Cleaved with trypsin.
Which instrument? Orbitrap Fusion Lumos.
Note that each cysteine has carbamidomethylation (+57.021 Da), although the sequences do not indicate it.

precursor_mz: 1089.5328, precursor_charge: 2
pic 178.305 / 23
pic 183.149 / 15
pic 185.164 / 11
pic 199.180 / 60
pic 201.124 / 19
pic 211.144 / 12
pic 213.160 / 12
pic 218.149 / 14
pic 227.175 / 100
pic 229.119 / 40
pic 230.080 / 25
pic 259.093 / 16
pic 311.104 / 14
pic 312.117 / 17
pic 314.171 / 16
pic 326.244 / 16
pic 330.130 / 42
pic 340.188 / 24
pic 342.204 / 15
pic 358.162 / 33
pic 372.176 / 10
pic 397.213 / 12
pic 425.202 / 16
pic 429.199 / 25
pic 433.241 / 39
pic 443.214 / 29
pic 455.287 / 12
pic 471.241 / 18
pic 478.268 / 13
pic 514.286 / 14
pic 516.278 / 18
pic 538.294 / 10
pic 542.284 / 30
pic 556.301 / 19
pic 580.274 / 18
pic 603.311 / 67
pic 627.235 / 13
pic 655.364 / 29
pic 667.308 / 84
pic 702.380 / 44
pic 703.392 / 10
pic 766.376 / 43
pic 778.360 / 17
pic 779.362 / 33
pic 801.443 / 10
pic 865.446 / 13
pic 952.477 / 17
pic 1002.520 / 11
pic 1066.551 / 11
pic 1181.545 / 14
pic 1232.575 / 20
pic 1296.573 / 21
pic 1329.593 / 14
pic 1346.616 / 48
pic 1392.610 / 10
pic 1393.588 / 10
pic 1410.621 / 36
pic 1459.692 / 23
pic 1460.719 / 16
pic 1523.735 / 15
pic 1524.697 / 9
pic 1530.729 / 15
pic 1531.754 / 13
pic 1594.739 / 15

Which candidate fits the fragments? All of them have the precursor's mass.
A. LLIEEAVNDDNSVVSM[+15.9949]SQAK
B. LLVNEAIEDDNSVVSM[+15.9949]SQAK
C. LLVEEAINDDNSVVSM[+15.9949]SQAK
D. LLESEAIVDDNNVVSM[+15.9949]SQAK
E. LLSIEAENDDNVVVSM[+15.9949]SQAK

Candidate C. b and y ions matched to peaks: 11 for A, 11 for B, 15 for C, 7 for D and 7 for E.

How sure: very high
Ions assigned: 218.149 (y_2 +AK) | 433.241 (y_4 +SQ) | 580.274 (y_5 +M[+15.9949]) | 667.308 (y_6 +S) | 766.376 (y_7 +V) | 865.446 (y_8 +V) | 952.477 (y_9 +S) | 1181.545 (y_11 +DN) | 1296.573 (y_12 +D) | 1410.621 (y_13 +N) | 1594.739 (y_15 +AI) | 227.175 (b_2 +LL) | 326.244 (b_3 +V) | 455.287 (b_4 +E) | 655.364 (b_6 +EA) | 201.124 (y_2-17) | 516.278 (y_5-64) | 603.311 (y_6-64) | 702.380 (y_7-64) | 801.443 (y_8-64) | 1002.520 (y_10-64) | 1232.575 (y_12-64) | 1346.616 (y_13-64) | 1392.610 (y_13-18) | 1393.588 (y_13-17) | 199.180 (a_2) | 312.117 (int EEA-18) | 314.171 (int EAI) | 330.130 (int EEA) | 342.204 (int LVE) | 358.162 (int VEE) | 429.199 (int VEEA) | 443.214 (int EEAI)